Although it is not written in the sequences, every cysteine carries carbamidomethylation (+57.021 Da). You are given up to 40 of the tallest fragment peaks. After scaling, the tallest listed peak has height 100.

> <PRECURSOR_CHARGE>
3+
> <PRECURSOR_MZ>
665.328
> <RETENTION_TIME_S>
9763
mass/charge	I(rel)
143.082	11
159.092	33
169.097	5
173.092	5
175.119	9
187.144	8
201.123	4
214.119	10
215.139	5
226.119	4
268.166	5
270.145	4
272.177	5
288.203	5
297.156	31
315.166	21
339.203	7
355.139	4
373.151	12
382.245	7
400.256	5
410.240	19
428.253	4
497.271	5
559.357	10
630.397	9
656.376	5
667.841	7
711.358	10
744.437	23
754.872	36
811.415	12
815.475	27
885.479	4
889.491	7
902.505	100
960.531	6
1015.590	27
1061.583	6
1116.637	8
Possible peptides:
  ADWLSSGDTTACLEALKR (0.90)
Formula: C84H136N24O30S
Theoretical neutral mass: 1992.9575 Da
Measured neutral mass: 1992.962 Da
Annotated peaks: 159.092 -> imm W, 175.119 -> y1, 355.139 -> b3-H2O, 373.151 -> b3, 667.841 -> y12^2, 711.358 -> y13^2, 754.872 -> y14^2, 811.415 -> y15^2, 889.491 -> y7, 960.531 -> y8, 1061.583 -> y9
Probable second peptide in the scan: AAATISANASAIIR, 2+, precursor 665.38. Ions: 143.082 -> b2, 214.119 -> b3, 288.203 -> y2, 315.166 -> b4, 428.253 -> b5, 559.357 -> y5, 630.397 -> y6, 744.437 -> y7, 815.475 -> y8, 902.505 -> y9, 1015.590 -> y10, 1116.637 -> y11

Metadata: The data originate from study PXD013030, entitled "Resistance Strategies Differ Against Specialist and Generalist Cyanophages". The sample: organism: Synechococcus; treatment: cyanophage infection. Digestion was done with trypsin. Spectra were acquired by HCD fragmentation; the instrument was Q Exactive.